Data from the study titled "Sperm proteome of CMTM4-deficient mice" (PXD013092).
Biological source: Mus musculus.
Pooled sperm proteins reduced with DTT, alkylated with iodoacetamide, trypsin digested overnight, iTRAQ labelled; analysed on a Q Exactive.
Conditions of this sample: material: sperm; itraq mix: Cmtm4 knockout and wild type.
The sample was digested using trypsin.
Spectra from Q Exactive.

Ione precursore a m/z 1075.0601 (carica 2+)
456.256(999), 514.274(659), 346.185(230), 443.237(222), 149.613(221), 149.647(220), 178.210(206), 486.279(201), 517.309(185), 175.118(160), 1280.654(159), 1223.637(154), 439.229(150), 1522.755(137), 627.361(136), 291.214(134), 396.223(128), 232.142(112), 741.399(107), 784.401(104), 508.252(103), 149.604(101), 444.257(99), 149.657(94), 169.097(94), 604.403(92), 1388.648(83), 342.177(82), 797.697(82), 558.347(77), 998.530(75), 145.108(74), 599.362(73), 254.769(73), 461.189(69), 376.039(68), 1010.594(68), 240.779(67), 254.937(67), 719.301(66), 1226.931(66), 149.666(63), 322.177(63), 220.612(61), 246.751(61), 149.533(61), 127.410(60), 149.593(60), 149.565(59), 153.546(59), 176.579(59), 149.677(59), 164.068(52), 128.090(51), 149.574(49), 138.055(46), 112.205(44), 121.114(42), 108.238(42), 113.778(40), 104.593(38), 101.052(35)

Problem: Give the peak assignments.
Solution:
175.12	y1
456.26	y4
784.40	y7
998.53	y9
1223.64	y11
1280.65	y12
1522.76	y14
232.14	b1
346.19	b2
443.24	b3
514.27	b4
627.36	b5
741.40	b6
342.18	y3-17
439.23	y4-17
486.28	a4
599.36	a5
169.10	int. PA
396.22	int. NPAI
145.11	intact tag

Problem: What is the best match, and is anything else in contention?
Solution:
1) [iTRAQ4plex]-SNPAINQGPQTIAQEPPSR | 0.99